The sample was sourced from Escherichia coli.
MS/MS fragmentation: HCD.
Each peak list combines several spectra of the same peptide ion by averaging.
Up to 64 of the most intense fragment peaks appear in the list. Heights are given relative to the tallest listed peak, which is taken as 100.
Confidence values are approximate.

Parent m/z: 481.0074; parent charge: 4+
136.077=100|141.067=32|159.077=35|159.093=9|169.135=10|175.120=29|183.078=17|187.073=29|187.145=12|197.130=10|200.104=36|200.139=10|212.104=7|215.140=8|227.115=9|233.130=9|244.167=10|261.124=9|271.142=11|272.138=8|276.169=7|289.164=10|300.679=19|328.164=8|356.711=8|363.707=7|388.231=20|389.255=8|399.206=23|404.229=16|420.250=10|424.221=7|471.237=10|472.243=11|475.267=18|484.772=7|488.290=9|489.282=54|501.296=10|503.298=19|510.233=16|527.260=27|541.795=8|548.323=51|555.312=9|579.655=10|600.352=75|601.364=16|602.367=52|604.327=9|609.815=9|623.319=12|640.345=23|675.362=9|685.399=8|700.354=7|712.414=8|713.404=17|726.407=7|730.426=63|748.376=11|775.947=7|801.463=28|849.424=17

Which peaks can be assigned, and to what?
136.077 (imm Y) | 548.323 (y(4)) | 175.120 (y(1)) | 623.319 (b(11)++) | 501.296 (b(4)) | 420.250 (b(8)++) | 541.795 (b(10)++) | 484.772 (b(9)++) | 726.407 (b(7)) | 363.707 (b(7)++)

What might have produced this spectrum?
* IHHIPAGLENYQPYIR [near certain]

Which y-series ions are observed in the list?
y1 and y4.

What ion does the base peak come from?
The ion imm Y accounts for m/z 136.077: the immonium ion of tyrosine.

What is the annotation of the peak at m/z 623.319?
At m/z 623.319: b(11)++, corresponding to the first 11 residues (IHHIPAGLENY), charge 2+.

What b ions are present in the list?
b4, b7, b8, b9, b10 and b11.